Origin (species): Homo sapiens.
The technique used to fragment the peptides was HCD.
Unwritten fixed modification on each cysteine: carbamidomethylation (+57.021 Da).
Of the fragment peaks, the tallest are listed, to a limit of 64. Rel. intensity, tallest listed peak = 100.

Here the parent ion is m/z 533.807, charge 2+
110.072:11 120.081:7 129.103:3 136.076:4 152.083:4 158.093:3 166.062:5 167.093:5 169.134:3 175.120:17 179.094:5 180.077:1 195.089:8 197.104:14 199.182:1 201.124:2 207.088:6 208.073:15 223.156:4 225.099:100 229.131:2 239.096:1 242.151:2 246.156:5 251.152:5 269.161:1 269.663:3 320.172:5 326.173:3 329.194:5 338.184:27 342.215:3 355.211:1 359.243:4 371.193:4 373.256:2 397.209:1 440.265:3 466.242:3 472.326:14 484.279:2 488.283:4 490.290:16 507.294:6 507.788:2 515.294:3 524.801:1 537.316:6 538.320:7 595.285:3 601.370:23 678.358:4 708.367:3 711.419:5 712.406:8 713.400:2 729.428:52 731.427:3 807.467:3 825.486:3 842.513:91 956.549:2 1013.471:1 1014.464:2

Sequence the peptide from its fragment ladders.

For precursor m/z 533.807 and charge 2+: neutral mass 1065.599 Da.

In the y series, reading runs from the C-terminus and begins at water plus a proton (19.018):
y1 175.120: +156.102 = R
y2 246.156: +71.036 = A
y3 359.243: +113.087 = L/I
y4 472.326: +113.083 = L/I
y5 601.370: +129.044 = E
y6 729.428: +128.058 = Q
y7 842.513: +113.085 = L/I
End of the y ladder to MH+: 224.09 = a gap that may be H + S (this step gives no order)

b ions read from the N-terminal end; the starting point is a proton (1.007):
b2 225.099: +224.092 = a gap that may be H + S (this step gives no order)
b3 338.184: +113.085 = L/I
b4 466.242: +128.058 = Q
b5 595.285: +129.043 = E
b6 708.367: +113.082 = L/I
Delta mass, final b ion to full peptide (MH+ minus water): 340.23 = a stretch of undetermined residues

These steps get as far as [224.092 Da]LQELLAR, leaving the gaps open. Read L as L or I.

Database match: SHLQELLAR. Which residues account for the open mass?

- SH: calculated 224.091, observed 224.092
Peptide mass: 1065.593 Da (calculated).

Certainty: high
Labelled peaks:
175.120  y1 +R
246.156  y2 +A
359.243  y3 +L
472.326  y4 +L
601.370  y5 +E
729.428  y6 +Q
842.513  y7 +L
490.290  y8(2+) +H
225.099  b2 +SH
338.184  b3 +L
466.242  b4 +Q
595.285  b5 +E
708.367  b6 +L
158.093  y1-NH3
229.131  y2-NH3
342.215  y3-NH3
711.419  y6-H2O
712.406  y6-NH3
825.486  y7-NH3
207.088  b2-H2O
320.172  b3-H2O
197.104  a2
524.801  p-H2O(2+)
223.156  int(HL-CO)
242.151  int(LQ)
251.152  int(HL)
371.193  int(LQE)
484.279  int(LQEL)
110.072  imm H